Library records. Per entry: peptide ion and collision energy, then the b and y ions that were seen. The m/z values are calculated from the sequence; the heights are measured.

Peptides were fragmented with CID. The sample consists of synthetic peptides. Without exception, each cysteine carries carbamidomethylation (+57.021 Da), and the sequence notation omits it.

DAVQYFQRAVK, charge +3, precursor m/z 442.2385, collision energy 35
147.113=3 y1;
159.113=13 y3²⁺;
187.071=19 b2;
237.163=1 y4²⁺;
246.181=1 y2;
286.140=9 b3;
301.193=2 y5²⁺;
317.218=1 y3;
374.727=5 y6²⁺;
414.198=14 b4;
456.259=38 y7²⁺;
473.319=1 y4;
504.749=2 b8²⁺;
520.288=72 y8²⁺;
540.267=5 b9²⁺;
569.822=100 y9²⁺;
577.262=3 b5;
601.378=1 y5;
605.341=4 y10²⁺;
724.330=1 b6;
748.446=1 y6;
852.389=1 b7;
911.510=1 y7;
1008.490=1 b8;
1039.568=1 y8;
1079.527=1 b9

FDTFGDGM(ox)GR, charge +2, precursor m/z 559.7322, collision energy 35
175.119=1 y1;
232.140=2 y2;
263.103=9 b2;
276.116=1 y5²⁺;
304.626=1 y6²⁺;
364.150=10 b3;
378.161=1 y7²⁺;
379.176=1 y3;
428.685=15 y8²⁺;
436.197=11 y4;
486.198=1 y9²⁺;
511.219=5 b4;
551.224=100 y5;
568.240=1 b5;
608.246=41 y6;
683.267=6 b6;
740.289=1 b7;
755.314=22 y7;
856.362=19 y8;
887.324=2 b8;
944.345=1 b9;
971.389=3 y9

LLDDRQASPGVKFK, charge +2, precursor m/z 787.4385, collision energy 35
227.175=1 b2;
294.181=16 y2;
342.202=6 b3;
417.248=1 y8²⁺;
422.276=12 y3;
450.233=1 b8²⁺;
457.229=2 b4;
481.277=1 y9²⁺;
498.759=1 b9²⁺;
521.345=3 y4;
527.270=3 b10²⁺;
559.327=55 y10²⁺;
576.804=5 b11²⁺;
578.366=4 y5;
613.330=10 b5;
616.841=82 y11²⁺;
640.852=4 b12²⁺;
674.354=14 y12²⁺;
675.419=43 y6;
714.386=100 b13²⁺;
730.896=4 y13²⁺;
741.389=7 b6;
762.451=13 y7;
812.426=20 b7;
833.488=4 y8;
899.458=69 b8;
961.547=4 y9;
996.511=2 b9;
1053.532=12 b10;
1117.648=4 y10;
1152.601=84 b11;
1232.675=1 y11;
1280.696=31 b12;
1347.702=2 y12;
1427.764=2 b13;
1460.786=1 y13

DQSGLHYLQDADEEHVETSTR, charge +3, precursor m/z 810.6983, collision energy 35
244.093=4 b2;
276.167=1 y2;
297.148=1 y5²⁺;
331.125=2 b3;
363.199=9 y3;
388.146=3 b4;
401.180=1 b7²⁺;
415.212=33 y7²⁺;
457.722=1 b8²⁺;
464.246=37 y4;
479.733=12 y8²⁺;
501.230=5 b5;
544.254=20 y9²⁺;
579.265=4 b10²⁺;
593.289=100 y5;
601.768=13 y10²⁺;
614.783=2 b11²⁺;
637.286=83 y11²⁺;
638.289=40 b6;
672.297=9 b12²⁺;
692.357=83 y6;
694.800=30 y12²⁺;
736.818=4 b13²⁺;
758.829=12 y13²⁺;
801.339=23 b14²⁺;
801.353=23 b7;
815.371=7 y14²⁺;
829.416=44 y7;
869.869=63 b15²⁺;
896.903=88 y15²⁺;
914.437=22 b8;
958.459=24 y8;
983.924=32 b17²⁺;
1034.448=10 b18²⁺;
1042.495=15 b9;
1077.964=1 b19²⁺;
1087.501=13 y9;
1157.522=36 b10;
1202.528=12 y10;
1228.559=9 b11;
1273.566=10 y11;
1343.586=16 b12;
1388.592=8 y12;
1472.629=8 b13;
1516.651=2 y13;
1601.671=18 b14;
1629.735=5 y14;
1792.798=1 y15

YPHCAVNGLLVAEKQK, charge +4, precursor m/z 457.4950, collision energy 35
138.089=1 y2²⁺;
147.113=3 y1;
178.108=1 y4³⁺;
202.137=1 y3²⁺;
234.810=3 y6³⁺;
261.123=12 b2;
275.171=2 y2;
279.610=3 b4²⁺;
302.177=5 y5²⁺;
310.199=2 y8³⁺;
315.129=8 b5²⁺;
329.206=4 y9³⁺;
351.711=13 y6²⁺;
364.663=11 b6²⁺;
367.221=10 y10³⁺;
398.182=7 b3;
400.243=9 y11³⁺;
403.266=5 y3;
408.253=24 y7²⁺;
421.684=6 b7²⁺;
450.195=3 b8²⁺;
464.795=5 y8²⁺;
477.266=6 y13³⁺;
493.306=31 y9²⁺;
506.737=5 b9²⁺;
518.270=2 b14³⁺;
522.952=12 y14³⁺;
532.309=15 y4;
550.327=100 y10²⁺;
555.303=35 y15³⁺;
558.213=4 b4;
563.279=7 b10²⁺;
599.861=8 y11²⁺;
603.346=18 y5;
629.250=12 b5;
635.380=6 y12²⁺;
648.332=2 b12²⁺;
702.414=9 y6;
715.395=5 y13²⁺;
728.318=8 b6;
776.901=1 b14²⁺;
783.925=1 y14²⁺;
815.499=4 y7;
832.451=1 y15²⁺;
842.361=1 b7;
899.383=1 b8;
928.583=1 y8;
1012.467=1 b9;
1099.647=1 y10;
1125.551=1 b10;
1224.619=1 b11